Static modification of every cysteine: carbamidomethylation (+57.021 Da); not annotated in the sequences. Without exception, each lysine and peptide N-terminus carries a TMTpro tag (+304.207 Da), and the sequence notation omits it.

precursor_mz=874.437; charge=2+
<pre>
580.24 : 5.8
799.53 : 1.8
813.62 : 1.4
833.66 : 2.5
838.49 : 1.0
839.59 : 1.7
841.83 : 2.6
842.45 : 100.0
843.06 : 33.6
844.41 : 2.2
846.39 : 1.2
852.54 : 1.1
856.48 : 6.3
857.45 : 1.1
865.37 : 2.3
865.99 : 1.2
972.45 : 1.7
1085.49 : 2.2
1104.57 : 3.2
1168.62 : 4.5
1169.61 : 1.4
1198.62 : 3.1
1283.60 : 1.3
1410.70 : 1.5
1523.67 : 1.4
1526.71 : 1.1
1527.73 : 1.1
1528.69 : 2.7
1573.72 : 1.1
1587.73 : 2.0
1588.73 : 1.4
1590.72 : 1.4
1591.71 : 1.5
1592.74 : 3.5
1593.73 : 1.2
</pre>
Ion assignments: 580.24 is b2 | 844.41 is b4 | 865.37 is prec-18(2+) | 972.45 is b5 | 1085.49 is b6 | 1168.62 is y9 | 1169.61 is y9 M+1 | 1198.62 is b7 | 1573.72 is b10
Possible identities:
1. CDTYQLIM(+15.99)EVR (confidence 90%)
From protein: Desmocollin-1 (DSC1, Q08554) | Taxon: Homo sapiens | Neutral mass: 1746.859 Da

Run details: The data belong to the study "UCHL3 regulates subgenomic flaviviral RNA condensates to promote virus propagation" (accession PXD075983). The sample was obtained from Homo sapiens. Experimental condition: strain: HEK293; material: streptavidin pulldown of cell lysate; extract: biotinylated proteins (BASU proximity labelling, streptavidin enrichment); mixed conditions: ZIKV sfRNA-BoxB or control RNA motif, Zika virus or mock infection. Protein digestion was performed with trypsin. Acquisition: CID on Q Exactive HF. Expect fragment mass errors of up to 0.5 m/z.